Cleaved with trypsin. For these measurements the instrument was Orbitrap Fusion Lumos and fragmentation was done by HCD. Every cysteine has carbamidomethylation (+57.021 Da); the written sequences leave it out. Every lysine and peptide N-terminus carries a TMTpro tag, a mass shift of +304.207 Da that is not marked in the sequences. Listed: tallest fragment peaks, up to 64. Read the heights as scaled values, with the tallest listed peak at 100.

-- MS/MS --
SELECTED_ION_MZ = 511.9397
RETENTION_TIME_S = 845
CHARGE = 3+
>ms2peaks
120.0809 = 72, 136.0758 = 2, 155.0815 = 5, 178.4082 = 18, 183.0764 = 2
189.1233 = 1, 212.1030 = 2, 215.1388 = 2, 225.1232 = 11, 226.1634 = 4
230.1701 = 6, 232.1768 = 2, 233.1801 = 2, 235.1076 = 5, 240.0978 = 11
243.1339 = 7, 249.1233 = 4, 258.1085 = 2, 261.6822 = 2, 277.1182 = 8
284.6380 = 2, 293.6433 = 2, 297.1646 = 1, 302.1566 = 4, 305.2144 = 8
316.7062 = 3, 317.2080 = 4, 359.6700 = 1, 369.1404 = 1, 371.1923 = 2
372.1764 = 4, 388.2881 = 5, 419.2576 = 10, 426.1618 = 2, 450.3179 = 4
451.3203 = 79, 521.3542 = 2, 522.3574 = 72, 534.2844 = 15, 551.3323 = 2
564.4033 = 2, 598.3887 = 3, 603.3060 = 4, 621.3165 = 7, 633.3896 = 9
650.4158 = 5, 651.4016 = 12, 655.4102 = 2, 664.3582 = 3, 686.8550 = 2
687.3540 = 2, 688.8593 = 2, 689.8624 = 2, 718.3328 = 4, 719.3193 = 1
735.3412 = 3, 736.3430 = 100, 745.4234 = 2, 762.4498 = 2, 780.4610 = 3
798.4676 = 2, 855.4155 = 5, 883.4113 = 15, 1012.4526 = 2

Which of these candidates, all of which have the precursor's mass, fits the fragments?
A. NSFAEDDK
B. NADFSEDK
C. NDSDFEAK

Candidate C: NDSDFEAK. Matched b and y ion counts: 3 for A, 3 for B and 12 for C.

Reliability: 0.99
Peak labels:
| m/z | ion |
|---|---|
| 120.0809 | Imm-F |
| 226.1634 | y1++ |
| 249.1233 | FE-CO internal |
| 261.6822 | y2++ |
| 277.1182 | FE internal |
| 305.2144 | intact tag |
| 419.2576 | b1 |
| 451.3203 | y1 |
| 522.3574 | y2 |
| 534.2844 | b2 |
| 603.3060 | b3-H2O |
| 621.3165 | b3 |
| 633.3896 | y3-H2O |
| 651.4016 | y3 |
| 718.3328 | b4-H2O |
| 719.3193 | b4-NH3 |
| 736.3430 | b4 |
| 780.4610 | y4-H2O |
| 798.4676 | y4 |
| 855.4155 | a5 |
| 883.4113 | b5 |
| 1012.4526 | b6 |